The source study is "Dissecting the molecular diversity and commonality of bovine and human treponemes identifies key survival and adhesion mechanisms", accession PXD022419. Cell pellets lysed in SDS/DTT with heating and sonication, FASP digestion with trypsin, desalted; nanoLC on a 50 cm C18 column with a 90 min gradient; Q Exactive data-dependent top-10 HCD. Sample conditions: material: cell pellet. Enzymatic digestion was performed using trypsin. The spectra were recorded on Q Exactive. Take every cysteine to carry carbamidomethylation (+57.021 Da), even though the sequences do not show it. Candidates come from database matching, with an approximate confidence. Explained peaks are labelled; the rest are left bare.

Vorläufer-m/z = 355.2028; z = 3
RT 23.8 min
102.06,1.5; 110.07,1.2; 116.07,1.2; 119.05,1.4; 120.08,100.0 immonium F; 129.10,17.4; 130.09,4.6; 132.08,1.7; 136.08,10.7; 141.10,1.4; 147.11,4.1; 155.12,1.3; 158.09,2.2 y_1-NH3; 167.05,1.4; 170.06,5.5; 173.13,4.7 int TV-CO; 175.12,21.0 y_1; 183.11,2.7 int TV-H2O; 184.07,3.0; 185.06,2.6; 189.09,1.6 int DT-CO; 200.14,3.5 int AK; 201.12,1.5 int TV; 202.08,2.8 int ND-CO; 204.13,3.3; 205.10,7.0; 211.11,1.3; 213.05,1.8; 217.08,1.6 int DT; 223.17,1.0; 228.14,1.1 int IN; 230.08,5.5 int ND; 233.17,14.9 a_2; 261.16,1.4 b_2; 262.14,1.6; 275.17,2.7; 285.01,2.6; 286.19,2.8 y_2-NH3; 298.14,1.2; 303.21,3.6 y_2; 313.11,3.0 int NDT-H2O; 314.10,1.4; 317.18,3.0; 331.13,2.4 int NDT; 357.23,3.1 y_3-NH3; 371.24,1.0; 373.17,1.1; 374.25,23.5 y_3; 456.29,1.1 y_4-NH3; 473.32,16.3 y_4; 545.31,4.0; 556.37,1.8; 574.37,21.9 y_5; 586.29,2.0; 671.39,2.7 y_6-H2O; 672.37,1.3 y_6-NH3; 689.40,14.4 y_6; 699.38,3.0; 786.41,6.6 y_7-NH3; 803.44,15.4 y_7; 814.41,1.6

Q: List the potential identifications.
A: FINDTVAKR
Confidence: confident
Also possible: none close

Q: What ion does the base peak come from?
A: Identity of m/z 120.08: immonium F - the immonium ion of phenylalanine.

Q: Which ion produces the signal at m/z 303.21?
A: Peak at m/z 303.21, assigned y_2: the last 2 residues (KR), charge 1+.

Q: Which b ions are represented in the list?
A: b2.